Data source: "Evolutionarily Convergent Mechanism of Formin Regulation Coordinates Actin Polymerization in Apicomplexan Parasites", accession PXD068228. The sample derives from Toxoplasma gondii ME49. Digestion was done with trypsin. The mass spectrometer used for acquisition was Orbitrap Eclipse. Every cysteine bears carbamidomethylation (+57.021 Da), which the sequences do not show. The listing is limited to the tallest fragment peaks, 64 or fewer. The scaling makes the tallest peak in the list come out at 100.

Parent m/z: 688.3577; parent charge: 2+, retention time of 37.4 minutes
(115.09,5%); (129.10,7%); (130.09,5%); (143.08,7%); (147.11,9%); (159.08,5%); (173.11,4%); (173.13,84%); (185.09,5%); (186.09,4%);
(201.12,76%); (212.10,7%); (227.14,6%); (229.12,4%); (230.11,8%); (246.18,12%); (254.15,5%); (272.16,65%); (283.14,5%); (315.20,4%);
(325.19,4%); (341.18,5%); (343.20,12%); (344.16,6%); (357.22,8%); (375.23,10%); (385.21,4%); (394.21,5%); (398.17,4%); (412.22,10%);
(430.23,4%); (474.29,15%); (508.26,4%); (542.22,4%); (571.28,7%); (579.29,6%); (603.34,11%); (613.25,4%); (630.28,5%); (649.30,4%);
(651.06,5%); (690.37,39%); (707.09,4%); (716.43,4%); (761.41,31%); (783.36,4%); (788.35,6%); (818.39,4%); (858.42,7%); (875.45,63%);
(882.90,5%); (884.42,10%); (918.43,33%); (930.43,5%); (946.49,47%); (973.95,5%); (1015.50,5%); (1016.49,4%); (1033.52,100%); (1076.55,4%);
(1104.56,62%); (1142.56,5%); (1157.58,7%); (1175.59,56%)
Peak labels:
mz,ion
147.11,y1 +K
246.18,y2 +V
375.23,y3 +E
474.29,y4 +V
603.34,y5 +E
690.37,y6 +S
761.41,y7 +A
875.45,y8 +N
946.49,y9 +A
1033.52,y10 +S
1104.56,y11 +A
1175.59,y12 +A
201.12,b2 +SL
272.16,b3 +A
343.20,b4 +A
430.23,b5 +S
129.10,y1-H2O
130.09,y1-NH3
357.22,y3-H2O
858.42,y8-NH3
1015.50,y10-H2O
1016.49,y10-NH3
508.26,y10-H2O 2+
1157.58,y12-H2O
579.29,y12-H2O 2+
254.15,b3-H2O
325.19,b4-H2O
412.22,b5-H2O
173.13,a2
315.20,a4
115.09,int(AA-CO)
143.08,int(AA)
159.08,int(AS)
186.09,int(AN)
212.10,int(AAS-H2O)
229.12,int(EV)
230.11,int(AAS)
344.16,int(ASAN)
Candidate: SLAASANASEVEVK
Est. probability: 0.99
Modified residues: none
Mass error: +1.3 ppm
Matched intensity: 84%
Order not fixed by the main ion series: S1-L2